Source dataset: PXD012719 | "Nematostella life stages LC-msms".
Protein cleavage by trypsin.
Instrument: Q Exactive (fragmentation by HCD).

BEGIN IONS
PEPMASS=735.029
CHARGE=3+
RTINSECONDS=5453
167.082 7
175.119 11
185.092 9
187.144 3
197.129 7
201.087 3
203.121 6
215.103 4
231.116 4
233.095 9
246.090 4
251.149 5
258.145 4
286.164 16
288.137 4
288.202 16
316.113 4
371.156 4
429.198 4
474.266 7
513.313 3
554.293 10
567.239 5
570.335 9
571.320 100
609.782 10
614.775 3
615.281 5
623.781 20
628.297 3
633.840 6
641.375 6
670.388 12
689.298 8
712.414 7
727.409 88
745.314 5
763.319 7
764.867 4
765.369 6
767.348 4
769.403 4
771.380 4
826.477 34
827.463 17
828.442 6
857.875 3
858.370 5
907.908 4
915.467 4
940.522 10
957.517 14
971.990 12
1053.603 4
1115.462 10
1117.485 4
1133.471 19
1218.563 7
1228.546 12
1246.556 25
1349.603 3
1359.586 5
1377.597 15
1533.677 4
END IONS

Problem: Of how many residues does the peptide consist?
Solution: Peptide length = 20 residues.

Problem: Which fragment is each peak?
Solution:
175.119: y1
288.202: y2
474.266: y4
571.320: y5
286.164: y5^2+
670.388: y6
727.409: y7
826.477: y8
957.517: y9
971.990: y18^2+
763.319: b6
1133.471: b10
567.239: b10^2+
1246.556: b11
623.781: b11^2+
1377.597: b12
689.298: b12^2+
1533.677: b14
767.348: b14^2+
554.293: y5-NH3
745.314: b6-H2O
1115.462: b10-H2O
1228.546: b11-H2O
614.775: b11-H2O^2+
1359.586: b12-H2O
233.095: a2
1218.563: a11
1349.603: a12
167.082: int. PS-H2O
185.092: int. PS
197.129: int. VP
203.121: int. MV-CO
231.116: int. MV
246.090: int. MN
288.137: int. MVG
371.156: int. PSEG
615.281: int. PSEGLM

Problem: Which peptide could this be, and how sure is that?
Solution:
  EMNTMRPSEGLMVGVPGELR (almost certain)

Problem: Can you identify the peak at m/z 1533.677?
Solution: m/z 1533.677 is assigned as b14, that is, the first 14 residues (EMNTMRPSEGLMVG), charge 1+.

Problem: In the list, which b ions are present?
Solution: b6, b10, b11, b12 and b14.